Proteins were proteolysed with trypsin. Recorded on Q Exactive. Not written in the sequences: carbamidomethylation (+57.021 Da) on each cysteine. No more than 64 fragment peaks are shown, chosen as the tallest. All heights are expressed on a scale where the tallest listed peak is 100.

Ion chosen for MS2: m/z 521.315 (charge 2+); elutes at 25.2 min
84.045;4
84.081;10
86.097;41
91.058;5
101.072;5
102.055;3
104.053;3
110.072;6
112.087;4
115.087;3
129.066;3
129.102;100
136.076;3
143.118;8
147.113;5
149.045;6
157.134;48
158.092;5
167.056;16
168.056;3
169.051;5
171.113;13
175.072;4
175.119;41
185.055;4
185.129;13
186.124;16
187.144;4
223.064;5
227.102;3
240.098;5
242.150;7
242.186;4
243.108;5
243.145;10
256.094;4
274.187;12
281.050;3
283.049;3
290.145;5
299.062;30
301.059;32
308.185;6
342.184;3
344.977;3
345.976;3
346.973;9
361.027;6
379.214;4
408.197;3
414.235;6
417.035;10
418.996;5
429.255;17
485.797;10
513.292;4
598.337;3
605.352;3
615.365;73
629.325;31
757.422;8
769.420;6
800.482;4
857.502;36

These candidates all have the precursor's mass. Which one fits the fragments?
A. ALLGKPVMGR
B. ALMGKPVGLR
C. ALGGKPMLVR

C - ALGGKPMLVR.

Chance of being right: 99%
Explained peaks:
615.365 y5
157.134 a2
86.097 immonium L/I
175.119 y1
857.502 y8
429.255 y8++
186.124 int. GK
171.113 int. LG
185.129 b2
274.187 y2
243.145 int. GGK
84.081 immonium K-NH3
485.797 y9++
143.118 int. LG-CO
242.150 b3
308.185 y5++
158.092 y1-NH3
112.087 immonium R-NH3
800.482 y7
342.184 int. PML
104.053 immonium M
598.337 y5-NH3